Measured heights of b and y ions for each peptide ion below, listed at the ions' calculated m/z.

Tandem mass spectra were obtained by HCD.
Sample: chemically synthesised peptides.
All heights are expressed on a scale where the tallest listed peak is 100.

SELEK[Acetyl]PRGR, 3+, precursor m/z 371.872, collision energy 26
```text
175.119; 1.0 "y1"
217.082; 11.0 "b2"
243.151; 2.0 "y4^2"
328.204; 16.0 "y5^2"
392.725; 24.0 "y6^2"
449.267; 100.0 "y7^2"
485.294; 2.0 "y4"
513.788; 13.0 "y8^2"
```

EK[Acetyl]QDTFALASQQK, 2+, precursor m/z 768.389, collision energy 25
```text
147.113; 10.0 "y1"
275.171; 15.0 "y2"
300.155; 39.0 "b2"
403.230; 13.0 "y3"
428.214; 13.0 "b3"
490.262; 78.0 "y4"
561.299; 100.0 "y5"
618.815; 10.0 "y11^2"
674.383; 59.0 "y6"
703.867; 7.0 "y12^2"
745.420; 72.0 "y7"
862.394; 4.0 "b7"
892.489; 56.0 "y8"
975.478; 13.0 "b8"
993.536; 30.0 "y9"
1046.515; 6.0 "b9"
1108.563; 68.0 "y10"
1236.622; 88.0 "y11"
```

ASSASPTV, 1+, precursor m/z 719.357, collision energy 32
```text
159.076; 9.0 "b2"
219.134; 15.0 "y2"
246.108; 13.0 "b3"
316.187; 100.0 "y3"
317.146; 5.0 "b4"
403.219; 18.0 "y4"
404.178; 9.0 "b5"
501.230; 2.0 "b6"
561.288; 2.0 "y6"
602.278; 2.0 "b7"
```

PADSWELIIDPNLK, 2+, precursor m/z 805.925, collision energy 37
```text
147.113; 6.0 "y1"
169.097; 14.0 "b2"
260.197; 13.0 "y2"
284.124; 32.0 "b3"
371.156; 17.0 "b4"
374.240; 8.0 "y3"
471.293; 100.0 "y4"
557.235; 5.0 "b5"
586.320; 11.0 "y5"
686.278; 10.0 "b6"
699.404; 8.0 "y6"
799.362; 10.0 "b7"
812.488; 7.0 "y7"
912.446; 3.0 "b8"
925.572; 7.0 "y8"
1054.614; 6.0 "y9"
1240.694; 2.0 "y10"
```

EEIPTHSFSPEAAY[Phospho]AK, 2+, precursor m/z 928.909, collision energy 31
```text
147.113; 10.0 "y1"
218.150; 16.0 "y2"
259.092; 37.0 "b2"
372.177; 7.0 "b3"
461.180; 23.0 "y3"
532.217; 18.0 "y4"
570.277; 5.0 "b5"
603.254; 21.0 "y5"
644.274; 30.0 "y11^2"
663.304; 4.0 "b12^2"
694.798; 8.0 "y12^2"
707.336; 5.0 "b6"
732.296; 3.0 "y6"
743.324; 100.0 "y13^2"
794.368; 5.0 "b7"
799.866; 25.0 "y14^2"
829.349; 37.0 "y7"
916.381; 24.0 "y8"
941.436; 4.0 "b8"
1028.468; 10.0 "b9"
1063.450; 19.0 "y9"
1150.482; 38.0 "y10"
1254.564; 5.0 "b11"
1287.541; 9.0 "y11"
1325.601; 5.0 "b12"
1388.588; 6.0 "y12"
1396.638; 4.0 "b13"
1485.641; 17.0 "y13"
```

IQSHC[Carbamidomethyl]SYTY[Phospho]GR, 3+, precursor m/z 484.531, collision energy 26
```text
175.119; 2.0 "y1"
232.140; 5.0 "y2"
242.150; 12.0 "b2"
288.613; 8.0 "y4^2"
313.639; 3.0 "b5^2"
357.155; 4.0 "b6^2"
370.144; 3.0 "y5^2"
466.241; 1.0 "b4"
475.170; 18.0 "y3"
493.676; 4.0 "y7^2"
562.205; 20.0 "y8^2"
576.218; 39.0 "y4"
605.721; 100.0 "y9^2"
626.271; 1.0 "b5"
669.750; 33.0 "y10^2"
713.304; 6.0 "b6"
739.281; 14.0 "y5"
826.313; 18.0 "y6"
876.367; 4.0 "b7"
986.344; 12.0 "y7"
```

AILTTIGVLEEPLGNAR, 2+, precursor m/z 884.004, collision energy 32
```text
175.119; 4.0 "y1"
185.128; 20.0 "b2"
246.156; 3.0 "y2"
298.213; 14.0 "b3"
360.199; 2.0 "y3"
399.260; 5.0 "b4"
417.220; 5.0 "y4"
500.308; 6.0 "b5"
530.305; 1.0 "y5"
627.357; 44.0 "y6"
670.413; 2.0 "b7"
756.400; 22.0 "y7"
769.482; 2.0 "b8"
885.442; 34.0 "y8"
998.527; 58.0 "y9"
1097.595; 20.0 "y10"
1154.616; 100.0 "y11"
1267.700; 25.0 "y12"
1368.748; 18.0 "y13"
1469.796; 10.0 "y14"
1582.880; 2.0 "y15"
```

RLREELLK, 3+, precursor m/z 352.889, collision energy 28
```text
147.113; 24.0 "y1"
213.650; 2.0 "b3^2"
260.197; 4.0 "y2"
270.192; 4.0 "b2"
278.172; 4.0 "b4^2"
342.693; 100.0 "b5^2"
399.235; 59.0 "b6^2"
455.777; 38.0 "b7^2"
797.463; 4.0 "b6"
```

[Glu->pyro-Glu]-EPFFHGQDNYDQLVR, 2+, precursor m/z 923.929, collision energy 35
```text
175.119; 54.0 "y1"
209.092; 13.0 "b2"
274.187; 14.0 "y2"
356.160; 10.0 "b3"
387.271; 11.0 "y3"
503.229; 4.0 "b4"
515.330; 88.0 "y4"
609.254; 2.0 "b10^2"
630.357; 12.0 "y5"
640.288; 37.0 "b5"
672.818; 34.0 "y11^2"
697.309; 16.0 "b6"
746.352; 3.0 "y12^2"
793.420; 9.0 "y6"
819.887; 1.0 "y13^2"
825.368; 8.0 "b7"
907.463; 39.0 "y7"
940.395; 10.0 "b8"
1022.490; 20.0 "y8"
1054.438; 8.0 "b9"
1150.549; 15.0 "y9"
1207.570; 100.0 "y10"
1217.501; 2.0 "b10"
1332.528; 7.0 "b11"
1344.629; 22.0 "y11"
1460.587; 4.0 "b12"
1491.698; 1.0 "y12"
1638.766; 2.0 "y13"
1672.739; 1.0 "b14"
```

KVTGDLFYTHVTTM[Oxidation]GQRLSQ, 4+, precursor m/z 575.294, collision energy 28
```text
147.076; 76.6 "y1"
228.171; 6.2 "b2"
234.108; 34.4 "y2"
344.690; 7.8 "y6^2"
347.193; 6.2 "y3"
381.213; 6.2 "b7^2"
418.208; 7.8 "y7^2"
501.267; 43.8 "b5"
503.294; 21.9 "y4"
562.275; 7.8 "y14^3"
581.798; 18.8 "b10^2"
614.351; 65.6 "b6"
631.332; 32.8 "b11^2"
651.328; 37.5 "b17^3"
681.856; 18.8 "b12^2"
687.843; 15.6 "y12^2"
688.374; 70.3 "y6"
689.023; 59.4 "b18^3"
718.033; 100.0 "b19^3"
724.025; 12.5 "y19^3"
732.380; 29.7 "b13^2"
769.375; 34.4 "y13^2"
834.409; 9.4 "b15^2"
835.409; 6.2 "y7"
842.909; 14.1 "y14^2"
1037.504; 4.7 "y9"
```

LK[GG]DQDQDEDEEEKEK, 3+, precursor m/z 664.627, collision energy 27
```text
147.113; 11.0 "y1"
356.229; 16.0 "b2"
357.674; 12.0 "b5^2"
404.250; 13.0 "y3"
453.706; 17.0 "y7^2"
471.256; 13.0 "b3"
518.227; 22.0 "y8^2"
533.293; 9.0 "y4"
575.741; 21.0 "y9^2"
599.315; 12.0 "b4"
639.770; 14.0 "y10^2"
662.336; 13.0 "y5"
697.284; 13.0 "y11^2"
714.342; 19.0 "b5"
791.378; 16.0 "y6"
818.826; 100.0 "y13^2"
842.400; 11.0 "b6"
906.405; 34.0 "y7"
939.895; 45.0 "y14^2"
957.427; 14.0 "b7"
1035.448; 16.0 "y8"
1150.475; 19.0 "y9"
```